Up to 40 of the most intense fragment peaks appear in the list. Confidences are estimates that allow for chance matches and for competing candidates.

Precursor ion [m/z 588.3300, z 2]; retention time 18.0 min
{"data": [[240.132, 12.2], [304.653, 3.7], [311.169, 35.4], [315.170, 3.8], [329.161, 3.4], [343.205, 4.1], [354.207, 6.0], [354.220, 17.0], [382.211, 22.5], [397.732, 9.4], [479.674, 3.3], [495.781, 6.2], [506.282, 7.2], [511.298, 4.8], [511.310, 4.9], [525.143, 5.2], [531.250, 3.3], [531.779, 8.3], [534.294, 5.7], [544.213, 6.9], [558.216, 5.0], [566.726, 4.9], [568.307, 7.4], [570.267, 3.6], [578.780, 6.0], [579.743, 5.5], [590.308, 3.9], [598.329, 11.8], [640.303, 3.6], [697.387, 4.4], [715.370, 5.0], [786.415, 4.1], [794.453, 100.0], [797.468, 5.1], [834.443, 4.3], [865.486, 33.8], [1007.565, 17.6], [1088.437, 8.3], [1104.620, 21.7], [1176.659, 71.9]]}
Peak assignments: 343.205 y3 +PAR, 511.298 y5 +PA, 598.329 y6 +S, 697.387 y7 +V, 794.453 y8 +P, 397.732 y8^2, 865.486 y9 +A, 1007.565 y11 +AA, 1104.620 y12 +P, 240.132 b3 +APA, 311.169 b4 +A, 382.211 b5 +A, 495.781 y11-17^2
Call: APAAAPVSPAPAR [secure, 99%]
Modified residues: none
Theoretical neutral mass: 1174.6459 Da
Mass error: -0.3 ppm
Organism: Caulobacter vibrioides
Precursor neutral mass: 1174.645 Da
Specificity: one end was not made by the enzyme
Order taken from the database: P9-A10, P11-R13

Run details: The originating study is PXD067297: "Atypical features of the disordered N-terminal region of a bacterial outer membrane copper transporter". Sampled organism(s): Caulobacter vibrioides NA1000. Recorded for this sample: strain: NA1000; medium: PYE. The digesting enzyme was trypsin. Acquisition instrument: timsTOF Pro.